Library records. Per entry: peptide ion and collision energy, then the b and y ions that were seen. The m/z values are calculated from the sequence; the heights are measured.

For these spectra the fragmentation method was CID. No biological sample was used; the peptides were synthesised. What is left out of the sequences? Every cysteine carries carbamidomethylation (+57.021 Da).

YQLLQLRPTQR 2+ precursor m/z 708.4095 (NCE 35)
<pre>
292.129 / 13 [b(2)]
303.178 / 1 [y(2)]
329.193 / 1 [y(5)^2+]
404.225 / 2 [y(3)]
405.213 / 29 [b(3)]
458.274 / 1 [b(7)^2+]
501.278 / 25 [y(4)]
506.307 / 2 [y(8)^2+]
506.801 / 2 [b(8)^2+]
518.297 / 100 [b(4)]
562.849 / 4 [y(9)^2+]
621.354 / 1 [b(10)^2+]
626.878 / 1 [y(10)^2+]
646.356 / 3 [b(5)]
657.379 / 2 [y(5)]
759.440 / 1 [b(6)]
770.463 / 3 [y(6)]
898.522 / 3 [y(7)]
915.541 / 14 [b(7)]
1011.606 / 1 [y(8)]
1012.594 / 1 [b(8)]
1113.641 / 1 [b(9)]
1124.690 / 1 [y(9)]
1241.700 / 12 [b(10)]
1252.748 / 1 [y(10)]
</pre>

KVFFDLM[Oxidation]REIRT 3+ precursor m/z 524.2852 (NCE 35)
<pre>
195.129 / 1 [y(3)^2+]
228.171 / 2 [b(2)]
276.167 / 1 [y(2)]
337.701 / 1 [y(5)^2+]
375.239 / 1 [b(3)]
389.251 / 7 [y(3)]
411.219 / 1 [y(6)^2+]
467.761 / 34 [y(7)^2+]
525.274 / 1 [y(8)^2+]
527.281 / 1 [b(8)^2+]
591.802 / 4 [b(9)^2+]
598.808 / 11 [y(9)^2+]
637.334 / 8 [b(5)]
648.344 / 1 [b(10)^2+]
672.342 / 56 [y(10)^2+]
674.394 / 1 [y(5)]
721.877 / 100 [y(11)^2+]
750.419 / 1 [b(6)]
897.454 / 1 [b(7)]
</pre>

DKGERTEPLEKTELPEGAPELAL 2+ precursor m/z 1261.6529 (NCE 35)
<pre>
430.193 / 1 [b(4)]
542.318 / 16 [y(5)]
586.294 / 3 [b(5)]
613.356 / 1 [y(6)]
642.333 / 1 [b(11)^2+]
670.377 / 3 [y(7)]
684.374 / 2 [y(13)^2+]
687.342 / 2 [b(6)]
748.896 / 1 [y(14)^2+]
757.378 / 1 [b(13)^2+]
799.420 / 3 [y(8)]
805.438 / 1 [y(15)^2+]
813.920 / 2 [b(14)^2+]
816.385 / 12 [b(7)]
862.447 / 1 [b(15)^2+]
896.472 / 37 [y(9)]
913.437 / 2 [b(8)]
918.485 / 2 [y(17)^2+]
926.968 / 3 [b(16)^2+]
955.479 / 2 [b(17)^2+]
969.009 / 3 [y(18)^2+]
990.997 / 12 [b(18)^2+]
1009.556 / 24 [y(10)]
1026.521 / 6 [b(9)]
1039.524 / 2 [b(19)^2+]
1047.060 / 4 [y(19)^2+]
1104.045 / 15 [b(20)^2+]
1111.581 / 4 [y(20)^2+]
1138.599 / 16 [y(11)]
1140.092 / 13 [y(21)^2+]
1155.564 / 17 [b(10)]
1160.587 / 23 [b(21)^2+]
1196.106 / 57 [b(22)^2+]
1204.139 / 100 [y(22)^2+]
1239.647 / 6 [y(12)]
1283.659 / 12 [b(11)]
1367.742 / 13 [y(13)]
1384.707 / 2 [b(12)]
1496.784 / 5 [y(14)]
1513.749 / 17 [b(13)]
1609.868 / 8 [y(15)]
1626.833 / 52 [b(14)]
1706.921 / 14 [y(16)]
1723.886 / 3 [b(15)]
1835.964 / 4 [y(17)]
1852.929 / 10 [b(16)]
1909.950 / 4 [b(17)]
1937.011 / 1 [y(18)]
1980.987 / 20 [b(18)]
</pre>

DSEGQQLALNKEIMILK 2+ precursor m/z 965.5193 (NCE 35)
<pre>
332.109 / 1 [b(3)]
373.281 / 5 [y(3)]
389.130 / 2 [b(4)]
504.321 / 12 [y(4)]
517.189 / 4 [b(5)]
551.339 / 1 [y(9)^2+]
617.405 / 11 [y(5)]
643.399 / 3 [y(11)^2+]
645.247 / 5 [b(6)]
657.320 / 6 [b(12)^2+]
707.429 / 5 [y(12)^2+]
713.862 / 11 [b(13)^2+]
746.448 / 9 [y(6)]
758.332 / 12 [b(7)]
771.458 / 5 [y(13)^2+]
779.383 / 14 [b(14)^2+]
799.969 / 45 [y(14)^2+]
829.369 / 12 [b(8)]
835.925 / 18 [b(15)^2+]
864.490 / 13 [y(15)^2+]
874.543 / 12 [y(7)]
892.467 / 13 [b(16)^2+]
908.006 / 100 [y(16)^2+]
942.453 / 22 [b(9)]
988.586 / 22 [y(8)]
1056.496 / 5 [b(10)]
1101.670 / 34 [y(9)]
1172.707 / 51 [y(10)]
1184.591 / 3 [b(11)]
1285.791 / 26 [y(11)]
1313.633 / 11 [b(12)]
1413.850 / 12 [y(12)]
1426.717 / 11 [b(13)]
1541.908 / 1 [y(13)]
1557.758 / 10 [b(14)]
1598.930 / 1 [y(14)]
1670.842 / 12 [b(15)]
1727.972 / 1 [y(15)]
1783.926 / 5 [b(16)]
</pre>

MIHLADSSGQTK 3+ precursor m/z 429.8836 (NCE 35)
<pre>
147.113 / 7 [y(1)]
217.124 / 16 [y(4)^2+]
245.132 / 45 [b(2)]
248.141 / 21 [b(4)^2+]
248.160 / 21 [y(2)]
260.640 / 26 [y(5)^2+]
283.660 / 23 [b(5)^2+]
304.156 / 29 [y(6)^2+]
341.173 / 69 [b(6)^2+]
361.669 / 14 [y(7)^2+]
376.219 / 13 [y(3)]
382.191 / 14 [b(3)]
384.689 / 47 [b(7)^2+]
397.188 / 3 [y(8)^2+]
433.241 / 13 [y(4)]
453.730 / 10 [y(9)^2+]
456.716 / 5 [b(9)^2+]
495.275 / 8 [b(4)]
520.273 / 68 [y(5)]
522.259 / 36 [y(10)^2+]
566.312 / 19 [b(5)]
571.269 / 19 [b(11)^2+]
578.801 / 100 [y(11)^2+]
607.305 / 27 [y(6)]
681.339 / 31 [b(6)]
722.332 / 25 [y(7)]
768.371 / 13 [b(7)]
793.369 / 1 [y(8)]
855.403 / 2 [b(8)]
906.453 / 1 [y(9)]
912.424 / 1 [b(9)]
</pre>

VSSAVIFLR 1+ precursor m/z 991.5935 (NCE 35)
<pre>
288.203 / 12 [y(2)]
345.177 / 50 [b(4)]
435.271 / 37 [y(3)]
444.245 / 77 [b(5)]
548.355 / 44 [y(4)]
557.329 / 56 [b(6)]
647.424 / 31 [y(5)]
704.398 / 78 [b(7)]
718.461 / 100 [y(6)]
805.493 / 44 [y(7)]
817.482 / 33 [b(8)]
892.525 / 22 [y(8)]
</pre>

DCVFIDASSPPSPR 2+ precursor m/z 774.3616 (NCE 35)
<pre>
272.172 / 4 [y(2)]
276.065 / 2 [b(2)]
359.204 / 1 [y(3)]
364.190 / 1 [y(7)^2+]
375.133 / 5 [b(3)]
456.257 / 3 [y(4)]
457.222 / 1 [y(9)^2+]
522.202 / 7 [b(4)]
553.309 / 100 [y(5)]
587.299 / 1 [y(11)^2+]
635.286 / 9 [b(5)]
640.341 / 20 [y(6)]
716.848 / 17 [y(13)^2+]
727.373 / 11 [y(7)]
750.313 / 5 [b(6)]
798.410 / 7 [y(8)]
821.350 / 10 [b(7)]
908.382 / 13 [b(8)]
913.437 / 22 [y(9)]
995.414 / 37 [b(9)]
1026.521 / 11 [y(10)]
1092.467 / 1 [b(10)]
1173.590 / 10 [y(11)]
1189.519 / 1 [b(11)]
1272.658 / 2 [y(12)]
1276.551 / 5 [b(12)]
1373.604 / 2 [b(13)]
1432.689 / 1 [y(13)]
</pre>

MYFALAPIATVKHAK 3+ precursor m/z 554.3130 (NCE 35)
<pre>
178.108 / 1 [y(3)^2+]
218.150 / 1 [y(2)]
242.156 / 1 [y(4)^2+]
291.690 / 1 [y(5)^2+]
295.111 / 18 [b(2)]
342.214 / 1 [y(6)^2+]
355.209 / 2 [y(3)]
442.180 / 9 [b(3)]
482.801 / 9 [y(9)^2+]
483.304 / 9 [y(4)]
513.217 / 7 [b(4)]
518.319 / 15 [y(10)^2+]
574.861 / 26 [y(11)^2+]
582.372 / 3 [y(5)]
610.380 / 24 [y(12)^2+]
626.301 / 7 [b(5)]
653.865 / 2 [b(12)^2+]
683.914 / 100 [y(13)^2+]
697.338 / 3 [b(6)]
722.394 / 2 [b(13)^2+]
754.457 / 2 [y(7)]
757.913 / 4 [b(14)^2+]
765.446 / 32 [y(14)^2+]
794.391 / 1 [b(7)]
867.541 / 1 [y(8)]
907.475 / 1 [b(8)]
964.594 / 1 [y(9)]
978.512 / 1 [b(9)]
1035.631 / 1 [y(10)]
1079.559 / 1 [b(10)]
1148.715 / 1 [y(11)]
1178.628 / 1 [b(11)]
</pre>

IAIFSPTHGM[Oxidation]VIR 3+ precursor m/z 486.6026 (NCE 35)
<pre>
175.119 / 1 [y(1)]
185.128 / 9 [b(2)]
194.139 / 1 [y(3)^2+]
267.657 / 1 [y(4)^2+]
288.203 / 1 [y(2)]
296.168 / 1 [y(5)^2+]
298.213 / 5 [b(3)]
364.697 / 1 [y(6)^2+]
387.271 / 1 [y(3)]
415.221 / 1 [y(7)^2+]
434.240 / 1 [b(8)^2+]
445.281 / 2 [b(4)]
462.751 / 1 [b(9)^2+]
463.747 / 5 [y(8)^2+]
507.263 / 23 [y(9)^2+]
532.313 / 1 [b(5)]
534.307 / 1 [y(4)]
580.798 / 36 [y(10)^2+]
585.802 / 1 [b(11)^2+]
591.328 / 1 [y(5)]
629.366 / 1 [b(6)]
637.340 / 100 [y(11)^2+]
642.344 / 1 [b(12)^2+]
672.858 / 16 [y(12)^2+]
728.387 / 1 [y(6)]
730.413 / 1 [b(7)]
829.435 / 1 [y(7)]
926.488 / 1 [y(8)]
1013.520 / 1 [y(9)]
</pre>

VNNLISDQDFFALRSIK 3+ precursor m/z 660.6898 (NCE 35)
<pre>
214.119 / 4 [b(2)]
252.169 / 1 [y(4)^2+]
260.197 / 4 [y(2)]
328.162 / 6 [b(3)]
344.229 / 2 [y(6)^2+]
347.229 / 1 [y(3)]
441.246 / 10 [b(4)]
491.298 / 17 [y(8)^2+]
503.330 / 4 [y(4)]
554.330 / 9 [b(5)]
612.840 / 25 [y(10)^2+]
616.414 / 13 [y(5)]
641.362 / 31 [b(6)]
670.354 / 11 [y(11)^2+]
687.451 / 5 [y(6)]
713.870 / 71 [y(12)^2+]
756.389 / 2 [b(7)]
770.412 / 100 [y(13)^2+]
817.420 / 3 [b(14)^2+]
834.520 / 7 [y(7)]
860.936 / 10 [b(15)^2+]
883.975 / 64 [y(15)^2+]
884.447 / 64 [b(8)]
917.478 / 10 [b(16)^2+]
940.997 / 12 [y(16)^2+]
981.588 / 2 [y(8)]
999.474 / 2 [b(9)]
1096.615 / 1 [y(9)]
1146.543 / 2 [b(10)]
1224.674 / 1 [y(10)]
1364.648 / 1 [b(12)]
1633.833 / 1 [b(14)]
</pre>